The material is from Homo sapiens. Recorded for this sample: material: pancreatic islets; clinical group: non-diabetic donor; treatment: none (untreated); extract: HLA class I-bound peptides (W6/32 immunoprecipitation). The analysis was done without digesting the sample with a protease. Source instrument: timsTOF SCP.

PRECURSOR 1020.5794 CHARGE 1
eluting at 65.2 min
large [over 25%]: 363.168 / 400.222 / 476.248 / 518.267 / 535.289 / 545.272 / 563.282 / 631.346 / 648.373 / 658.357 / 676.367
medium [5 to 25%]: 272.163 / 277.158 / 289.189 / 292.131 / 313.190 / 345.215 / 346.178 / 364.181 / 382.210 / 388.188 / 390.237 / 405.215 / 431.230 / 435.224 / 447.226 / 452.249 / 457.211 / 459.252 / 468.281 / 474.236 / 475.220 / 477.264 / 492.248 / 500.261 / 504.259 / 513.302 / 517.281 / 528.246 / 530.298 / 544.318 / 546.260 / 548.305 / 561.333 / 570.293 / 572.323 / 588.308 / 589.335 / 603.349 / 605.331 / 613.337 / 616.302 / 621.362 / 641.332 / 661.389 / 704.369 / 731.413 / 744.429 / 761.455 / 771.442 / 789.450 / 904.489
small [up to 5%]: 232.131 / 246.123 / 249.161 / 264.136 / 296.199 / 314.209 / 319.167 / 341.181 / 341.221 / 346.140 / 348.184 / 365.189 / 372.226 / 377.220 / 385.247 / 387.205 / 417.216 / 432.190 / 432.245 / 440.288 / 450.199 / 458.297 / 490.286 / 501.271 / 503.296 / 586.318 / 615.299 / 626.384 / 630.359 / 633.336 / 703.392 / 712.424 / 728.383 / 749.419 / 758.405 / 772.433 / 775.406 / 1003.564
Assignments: y2 (232.13), y3 (345.22), y4 (458.30), y5 (621.36), y6 (749.42), b3 (272.16), b4 (400.22), b5 (563.28), b6 (676.37), b7 (789.45), y4-H2O (440.29), b4-H2O (382.21), b5-H2O (545.27), b5-NH3 (546.26), b6-H2O (658.36), b7-H2O (771.44), b7-NH3 (772.43), a4 (372.23), a5 (535.29), a6 (648.37), a7 (761.46), int(LAQ) (313.19), int(LIN) (341.22), int(AQY) (363.17), int(YLI) (390.24), int(QYL) (405.22), int(LAQY) (476.25)
Candidates, best first:
1. SLAQYLINV	99%
Mods: none | Formula: C47H77N11O14 | Monoisotopic mass: 1019.5651 Da | Explained intensity: 53% | Residues the ladder does not order: S1-A3, N8-V9